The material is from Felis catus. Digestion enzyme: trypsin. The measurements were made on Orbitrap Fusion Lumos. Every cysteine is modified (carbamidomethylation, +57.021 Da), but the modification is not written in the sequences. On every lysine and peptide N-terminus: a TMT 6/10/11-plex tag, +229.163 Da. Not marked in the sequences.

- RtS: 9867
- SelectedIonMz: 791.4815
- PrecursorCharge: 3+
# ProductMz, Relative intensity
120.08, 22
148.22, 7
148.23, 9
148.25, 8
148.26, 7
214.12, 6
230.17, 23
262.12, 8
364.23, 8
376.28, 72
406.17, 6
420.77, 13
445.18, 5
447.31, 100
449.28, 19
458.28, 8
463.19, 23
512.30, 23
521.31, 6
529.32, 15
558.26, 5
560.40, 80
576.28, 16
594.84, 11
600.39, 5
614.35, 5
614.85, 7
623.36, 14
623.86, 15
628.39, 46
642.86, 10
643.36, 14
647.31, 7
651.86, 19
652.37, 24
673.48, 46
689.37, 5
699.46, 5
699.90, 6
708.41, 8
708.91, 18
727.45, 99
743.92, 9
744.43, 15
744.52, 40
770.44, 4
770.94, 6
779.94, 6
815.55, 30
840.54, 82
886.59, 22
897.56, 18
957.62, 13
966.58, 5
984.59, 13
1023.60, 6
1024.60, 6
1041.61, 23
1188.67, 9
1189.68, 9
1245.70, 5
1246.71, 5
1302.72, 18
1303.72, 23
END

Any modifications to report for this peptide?
The answer is no.

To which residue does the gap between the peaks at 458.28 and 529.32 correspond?
Subtraction gives 71.04, which matches the residue mass of alanine (A) (71.04).

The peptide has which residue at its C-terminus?
Lysine (K).

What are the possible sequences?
{"LDAVVIGSGFGGLAAAAILAK": 0.99}

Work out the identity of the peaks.
y1 = 376.28 | y2 = 447.31 | y3 = 560.40 | y4 = 673.48 | y5 = 744.52 | y6 = 815.55 | y7 = 886.59 | y8 = 957.62 | b2 = 458.28 | b3 = 529.32 | b4 = 628.39 | b5 = 727.45 | b6 = 840.54 | b7 = 897.56 | b8 = 984.59 | b9 = 1041.61 | b10 = 1188.67 | b11 = 1245.70 | b12 = 1302.72 | b8-H2O = 966.58 | b9-H2O = 1023.60 | a4 = 600.39 | a5 = 699.46 | AAA internal = 214.12 | GFG internal = 262.12 | Imm-F = 120.08 | tag ion = 230.17 | b9-H2O 13C = 1024.60 | b10 13C = 1189.68 | b11 13C = 1246.71 | b12 13C = 1303.72

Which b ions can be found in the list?
b2, b3, b4, b5, b6, b7, b8, b9, b10, b11 and b12.

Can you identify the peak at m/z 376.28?
The ion y1 gives the peak at m/z 376.28; it corresponds to the last residue (K), charge 1+.

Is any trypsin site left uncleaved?
Missed cleavages: none.